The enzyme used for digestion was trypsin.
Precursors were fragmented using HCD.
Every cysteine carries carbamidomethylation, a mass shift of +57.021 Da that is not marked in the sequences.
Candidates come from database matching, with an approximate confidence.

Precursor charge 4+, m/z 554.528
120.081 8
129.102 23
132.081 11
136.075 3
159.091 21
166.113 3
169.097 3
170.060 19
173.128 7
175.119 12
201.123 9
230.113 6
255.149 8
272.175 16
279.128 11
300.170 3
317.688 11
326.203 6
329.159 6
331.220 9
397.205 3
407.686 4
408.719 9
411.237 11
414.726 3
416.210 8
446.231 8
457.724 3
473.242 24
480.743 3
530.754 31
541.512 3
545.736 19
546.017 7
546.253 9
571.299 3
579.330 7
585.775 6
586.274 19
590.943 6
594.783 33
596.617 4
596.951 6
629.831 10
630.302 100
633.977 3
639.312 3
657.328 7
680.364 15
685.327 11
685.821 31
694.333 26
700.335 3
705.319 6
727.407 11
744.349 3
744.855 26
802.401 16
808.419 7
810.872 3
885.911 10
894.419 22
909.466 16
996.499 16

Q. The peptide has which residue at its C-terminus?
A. R, that is, arginine.

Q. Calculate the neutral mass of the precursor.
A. With 1.00728 as the proton mass, (m/z − 1.00728) × 4 = 2214.083 Da.

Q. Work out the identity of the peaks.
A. {"175.119": "y1 +R", "331.220": "y2 +R", "166.113": "y2++", "408.719": "y6++", "473.242": "y7++ +E", "530.754": "y8++ +D", "594.783": "y9++ +Q", "630.302": "y10++ +A", "694.333": "y11++ +Q", "744.855": "y12++ +T", "894.419": "y15++ +PAM", "596.617": "y15+++", "639.312": "y16+++ +K", "300.170": "b2 +WL", "414.726": "b7++", "700.335": "b12++", "571.299": "y4-NH3", "585.775": "y9-H2O++", "586.274": "y9-NH3++", "685.327": "y11-H2O++", "685.821": "y11-NH3++", "885.911": "y15-NH3++", "411.237": "b3-NH3", "579.330": "b5-NH3", "272.175": "a2", "169.097": "int. PA", "230.113": "int. TQ", "159.091": "imm W", "596.951": "y15+++ 13C"}

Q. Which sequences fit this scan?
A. WLKPAMTQAQDEVEQERR 99%